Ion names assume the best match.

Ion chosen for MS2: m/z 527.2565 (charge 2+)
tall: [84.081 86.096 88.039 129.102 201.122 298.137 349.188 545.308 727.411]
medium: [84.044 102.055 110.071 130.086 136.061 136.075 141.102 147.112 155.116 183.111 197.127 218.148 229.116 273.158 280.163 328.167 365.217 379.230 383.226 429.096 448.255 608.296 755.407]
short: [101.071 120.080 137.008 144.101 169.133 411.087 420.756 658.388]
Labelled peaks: a2 201.122 | Imm-L/I 86.096 | y1-H2O 129.102 | y5 545.308 | Imm-K-NH3 84.081 | b3-H3PO4 298.137 | y7-H3PO4 727.411 | y3 349.188 | a1 88.039 | y1 147.112 | b2 229.116 | y5++ 273.158 | internal-PVM 328.167 | internal-PV 197.127 | y2 218.148 | y1-NH3 130.086 | y4 448.255 | y6 658.388 | internal-PV-CO 169.133
Suggested sequence: DLS(+79.97)LPVMAK
Confidence: almost certain, 99%
Elemental formula: C43H77N10O16PS | Mass error: +0.7 ppm | Intensity explained: 76% | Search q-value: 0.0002

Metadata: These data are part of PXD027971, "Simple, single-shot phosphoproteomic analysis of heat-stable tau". The study's record names Macaca mulatta and Rattus norvegicus. Experimental condition: material: dorsolateral prefrontal cortex; time: 25.3 years of age; age group: aged; extract: heat-stable fraction, TiO2 phosphopeptide enrichment. Proteolytic enzyme: trypsin. Mass spectrometer used: Q Exactive.